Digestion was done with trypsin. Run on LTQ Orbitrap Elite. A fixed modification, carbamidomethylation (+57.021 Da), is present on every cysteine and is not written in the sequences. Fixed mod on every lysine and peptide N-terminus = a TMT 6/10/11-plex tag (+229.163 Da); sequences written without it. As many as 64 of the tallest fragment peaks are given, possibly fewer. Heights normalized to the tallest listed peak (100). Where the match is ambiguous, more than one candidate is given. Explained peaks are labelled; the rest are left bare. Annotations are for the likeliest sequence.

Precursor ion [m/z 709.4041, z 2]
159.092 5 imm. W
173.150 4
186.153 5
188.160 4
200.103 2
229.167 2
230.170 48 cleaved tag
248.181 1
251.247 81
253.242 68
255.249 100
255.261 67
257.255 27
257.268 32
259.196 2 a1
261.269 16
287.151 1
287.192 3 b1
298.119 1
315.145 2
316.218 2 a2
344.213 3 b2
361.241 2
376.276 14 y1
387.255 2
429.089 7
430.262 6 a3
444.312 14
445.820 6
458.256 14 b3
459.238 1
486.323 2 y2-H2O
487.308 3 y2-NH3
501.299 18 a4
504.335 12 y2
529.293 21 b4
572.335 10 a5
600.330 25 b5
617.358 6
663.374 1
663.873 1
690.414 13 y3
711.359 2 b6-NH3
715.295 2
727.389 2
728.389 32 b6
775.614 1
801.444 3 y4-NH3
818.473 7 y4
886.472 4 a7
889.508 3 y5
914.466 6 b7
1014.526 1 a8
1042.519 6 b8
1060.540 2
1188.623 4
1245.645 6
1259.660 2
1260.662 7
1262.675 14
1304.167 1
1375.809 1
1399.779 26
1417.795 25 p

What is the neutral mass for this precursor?
1416.794 Da, which is the difference m/z − 1.00728 multiplied by 2.

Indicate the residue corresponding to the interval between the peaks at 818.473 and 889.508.
The separation is 71.035, consistent with alanine (A) at residue mass 71.037.

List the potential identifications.
  GGNAAQWQK - almost certain

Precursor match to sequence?
The error is +4.0 ppm, given a calculated m/z of 709.4012.

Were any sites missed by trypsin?
Zero.

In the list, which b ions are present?
b1, b2, b3, b4, b5, b6, b7 and b8.

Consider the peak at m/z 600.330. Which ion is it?
Ion: b5. m/z: 600.330. Corresponds to the first 5 residues (GGNAA), charge 1+.